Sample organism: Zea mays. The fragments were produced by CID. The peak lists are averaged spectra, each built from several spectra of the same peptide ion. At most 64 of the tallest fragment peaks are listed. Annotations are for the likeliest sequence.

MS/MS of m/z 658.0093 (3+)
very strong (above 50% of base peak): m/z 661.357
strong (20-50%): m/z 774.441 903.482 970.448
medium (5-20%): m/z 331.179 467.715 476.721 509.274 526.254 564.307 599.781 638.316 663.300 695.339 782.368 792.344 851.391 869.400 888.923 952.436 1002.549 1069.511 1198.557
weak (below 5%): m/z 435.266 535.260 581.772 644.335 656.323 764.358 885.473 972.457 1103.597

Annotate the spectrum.
y5 = 661.36; y7 = 903.48; y6 = 774.44; b10 = 970.45; b10-H2O = 952.44; b8 = 782.37; b12 = 1198.56; b11-H2O²⁺ = 526.25; b12²⁺ = 599.78; b6 = 638.32; y8 = 1002.55; b10-H2O²⁺ = 476.72; b9-H2O = 851.39; b9 = 869.40; b7 = 695.34; y4 = 564.31; b11 = 1069.51; b5 = 509.27; b11²⁺ = 535.26; y3 = 435.27; y5-NH3 = 644.34; b13²⁺ = 656.32; y9 = 1103.60; y7-H2O = 885.47; b8-H2O = 764.36

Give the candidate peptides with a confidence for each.
RPSPAEGSSTVEIPEFLR
Probability correct: 0.99
Other candidates: none found

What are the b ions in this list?
b5, b6, b7, b8, b9, b10, b11, b12 and b13.